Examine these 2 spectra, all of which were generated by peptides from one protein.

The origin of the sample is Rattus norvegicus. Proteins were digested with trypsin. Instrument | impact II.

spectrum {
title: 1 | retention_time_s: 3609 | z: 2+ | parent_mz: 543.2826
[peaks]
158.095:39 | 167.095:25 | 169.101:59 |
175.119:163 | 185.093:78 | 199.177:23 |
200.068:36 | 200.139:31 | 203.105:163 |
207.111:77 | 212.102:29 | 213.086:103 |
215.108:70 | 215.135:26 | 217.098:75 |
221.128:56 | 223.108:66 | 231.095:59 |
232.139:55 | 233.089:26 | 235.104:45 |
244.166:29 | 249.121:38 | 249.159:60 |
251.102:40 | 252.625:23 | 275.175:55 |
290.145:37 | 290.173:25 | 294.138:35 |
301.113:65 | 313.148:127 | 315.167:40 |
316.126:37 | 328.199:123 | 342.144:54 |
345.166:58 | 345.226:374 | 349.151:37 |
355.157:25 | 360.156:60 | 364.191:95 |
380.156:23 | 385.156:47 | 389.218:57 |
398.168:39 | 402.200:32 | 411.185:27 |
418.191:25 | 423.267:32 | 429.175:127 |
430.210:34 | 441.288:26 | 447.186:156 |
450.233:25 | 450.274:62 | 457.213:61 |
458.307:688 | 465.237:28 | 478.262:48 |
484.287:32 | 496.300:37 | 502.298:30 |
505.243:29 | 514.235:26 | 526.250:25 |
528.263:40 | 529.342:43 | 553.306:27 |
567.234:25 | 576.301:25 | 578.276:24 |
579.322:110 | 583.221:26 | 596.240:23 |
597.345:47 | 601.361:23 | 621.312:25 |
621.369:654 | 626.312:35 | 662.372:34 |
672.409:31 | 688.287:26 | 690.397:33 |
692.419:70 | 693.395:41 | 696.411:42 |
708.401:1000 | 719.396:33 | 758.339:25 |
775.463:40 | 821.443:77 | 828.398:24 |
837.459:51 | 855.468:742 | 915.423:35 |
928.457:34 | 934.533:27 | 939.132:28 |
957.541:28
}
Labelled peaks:
175.119: y1
232.139: y2
345.226: y3
458.307: y4
621.369: y5
708.401: y6
855.468: y7
231.095: b2
328.199: y3-NH3
690.397: y6-H2O
837.459: y7-H2O
213.086: b2-H2O
360.156: b3-H2O
447.186: b4-H2O
221.128: int. TF-CO
223.108: int. SY-CO
233.089: int. SY-H2O
249.121: int. TF
251.102: int. SY
380.156: int. FSY-H2O
398.168: int. FSY
Peptide candidates: {"ETFSYLLGR": "high, 99%"}

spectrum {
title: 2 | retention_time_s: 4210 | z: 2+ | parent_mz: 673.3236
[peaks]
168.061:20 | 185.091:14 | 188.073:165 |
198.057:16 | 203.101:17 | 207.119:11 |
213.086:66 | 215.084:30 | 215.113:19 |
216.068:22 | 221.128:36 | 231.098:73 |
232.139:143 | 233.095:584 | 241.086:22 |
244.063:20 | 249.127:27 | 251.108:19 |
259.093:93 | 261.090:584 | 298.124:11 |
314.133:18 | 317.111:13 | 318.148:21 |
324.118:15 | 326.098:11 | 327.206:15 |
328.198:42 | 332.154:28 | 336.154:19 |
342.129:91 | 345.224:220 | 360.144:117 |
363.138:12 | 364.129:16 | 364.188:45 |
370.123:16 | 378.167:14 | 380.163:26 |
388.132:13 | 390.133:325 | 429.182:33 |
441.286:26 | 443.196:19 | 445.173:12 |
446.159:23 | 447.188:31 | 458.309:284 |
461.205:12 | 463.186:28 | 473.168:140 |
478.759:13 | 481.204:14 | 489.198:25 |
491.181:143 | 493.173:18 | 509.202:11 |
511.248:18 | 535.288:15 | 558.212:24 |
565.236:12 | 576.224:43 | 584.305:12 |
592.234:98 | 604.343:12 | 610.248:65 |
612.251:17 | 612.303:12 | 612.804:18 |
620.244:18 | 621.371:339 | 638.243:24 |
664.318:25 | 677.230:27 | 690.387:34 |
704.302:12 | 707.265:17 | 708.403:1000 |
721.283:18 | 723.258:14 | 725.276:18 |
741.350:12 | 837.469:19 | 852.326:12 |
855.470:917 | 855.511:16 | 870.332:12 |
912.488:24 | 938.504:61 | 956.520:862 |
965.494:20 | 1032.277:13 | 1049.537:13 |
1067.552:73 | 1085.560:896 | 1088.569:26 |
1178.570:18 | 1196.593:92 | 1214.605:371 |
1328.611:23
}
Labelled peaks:
232.139: y2
345.224: y3
458.309: y4
621.371: y5
708.403: y6
855.470: y7
956.520: y8
478.759: y8^2
1085.560: y9
1214.605: y10
261.090: b2
390.133: b3
491.181: b4
638.243: b5
725.276: b6
215.113: y2-NH3
328.198: y3-NH3
441.286: y4-NH3
604.343: y5-NH3
690.387: y6-H2O
837.469: y7-H2O
938.504: y8-H2O
1067.552: y9-H2O
1196.593: y10-H2O
473.168: b4-H2O
620.244: b5-H2O
707.265: b6-H2O
870.332: b7-H2O
233.095: a2
463.186: a4
664.318: precursor-H2O^2
203.101: int. ET-CO
213.086: int. ET-H2O
231.098: int. ET
259.093: int. EE
336.154: int. TFS
364.188: int. SYL
378.167: int. ETF
Peptide candidates: {"MEETFSYLLGR": "high, 99%"}

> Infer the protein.
Arginase-1 (Arg1, P07824).

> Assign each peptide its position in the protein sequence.
MEETFSYLLGR (212-222), ETFSYLLGR (214-222).

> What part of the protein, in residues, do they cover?
In residues: 11 of 323, or 3%.